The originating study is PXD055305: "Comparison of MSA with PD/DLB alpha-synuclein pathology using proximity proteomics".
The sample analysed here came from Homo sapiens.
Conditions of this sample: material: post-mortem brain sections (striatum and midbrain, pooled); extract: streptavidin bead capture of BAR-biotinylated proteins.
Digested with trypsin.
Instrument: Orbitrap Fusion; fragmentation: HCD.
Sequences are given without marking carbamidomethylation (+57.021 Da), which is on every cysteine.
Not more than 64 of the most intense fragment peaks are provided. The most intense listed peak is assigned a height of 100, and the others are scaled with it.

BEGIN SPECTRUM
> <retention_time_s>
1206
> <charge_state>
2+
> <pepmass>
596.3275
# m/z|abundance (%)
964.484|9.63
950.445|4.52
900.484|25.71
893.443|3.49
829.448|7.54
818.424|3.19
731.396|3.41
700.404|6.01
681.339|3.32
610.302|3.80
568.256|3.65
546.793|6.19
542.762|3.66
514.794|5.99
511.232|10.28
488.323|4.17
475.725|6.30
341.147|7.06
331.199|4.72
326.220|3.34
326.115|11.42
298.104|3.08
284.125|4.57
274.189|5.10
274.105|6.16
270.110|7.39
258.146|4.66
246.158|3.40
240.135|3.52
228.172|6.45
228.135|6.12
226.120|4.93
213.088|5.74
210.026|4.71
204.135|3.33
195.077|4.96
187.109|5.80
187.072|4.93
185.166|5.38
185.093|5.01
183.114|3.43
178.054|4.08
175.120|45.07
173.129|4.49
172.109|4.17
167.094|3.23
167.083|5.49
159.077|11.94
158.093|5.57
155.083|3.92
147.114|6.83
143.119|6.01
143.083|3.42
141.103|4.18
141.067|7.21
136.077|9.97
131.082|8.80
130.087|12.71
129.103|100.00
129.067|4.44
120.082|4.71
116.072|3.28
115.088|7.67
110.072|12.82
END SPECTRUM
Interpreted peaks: 175.12 (y1); 274.19 (y2); 488.32 (y4); 893.44 (y7); 964.48 (y8); 546.79 (y9^2); 228.17 (b2); 158.09 (y1-NH3); 700.40 (y6-CH4SO); 829.45 (y7-CH4SO); 900.48 (y8-CH4SO); 514.79 (y9-CH4SO^2)
What it could be:
1. VKAEM[Oxidation]ETLVR | firm, 99%
Mods: oxidation on M5; Elemental formula: C50H90N14O17S; Calculated monoisotopic mass: 1190.6329 Da; Error: +6.3 ppm; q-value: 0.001; Protein match: Dihydropyrimidinase-related protein 5 (DPYSL5, Q9BPU6); Location: 141-150; Taxon: Homo sapiens; Observed mass: 1190.640 Da; Stretches of unproven order: E4-E6, T7-L8